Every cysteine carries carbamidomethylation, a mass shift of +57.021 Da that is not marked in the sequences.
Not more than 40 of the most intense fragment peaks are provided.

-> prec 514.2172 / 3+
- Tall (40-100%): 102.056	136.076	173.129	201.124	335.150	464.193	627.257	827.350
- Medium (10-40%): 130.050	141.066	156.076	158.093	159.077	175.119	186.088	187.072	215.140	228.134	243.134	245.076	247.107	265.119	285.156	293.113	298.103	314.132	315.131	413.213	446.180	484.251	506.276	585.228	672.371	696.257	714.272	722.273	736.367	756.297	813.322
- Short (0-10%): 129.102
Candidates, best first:
  NAVQADEGEYECR (99%)
Formula: C61H93N19O26S | Theoretical neutral mass: 1539.6260 Da | Mass error: +2.5 ppm | Intensity explained: 63% | Bond coverage: 10 of 12 | Protein match: Nectin-4 (NECTIN4, Q96NY8) | Observed mass: 1539.630 Da
Assignments: {"102.056": "imm(E)", "136.076": "imm(Y)", "158.093": "a2+", "159.077": "internal-AD-CO", "175.119": "y1+", "186.088": "b2+", "187.072": "internal-AD", "228.134": "internal-VQ", "245.076": "internal-DE", "265.119": "internal-EY-CO", "285.156": "b3+", "293.113": "internal-EY", "314.132": "y4++", "315.131": "internal-QAD", "335.150": "y2+", "413.213": "b4+", "446.180": "y3-H2O+", "464.193": "y3+", "484.251": "b5+", "627.257": "y4+", "756.297": "y5+", "813.322": "y6+"}

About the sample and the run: Biological source: Homo sapiens. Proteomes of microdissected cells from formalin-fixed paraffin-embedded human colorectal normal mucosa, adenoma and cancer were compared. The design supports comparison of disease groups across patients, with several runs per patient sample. Experimental condition: material: colorectal tissue, microdissected cells (FFPE); clinical group: adenoma. Protease: trypsin. Tandem mass spectra were obtained by HCD.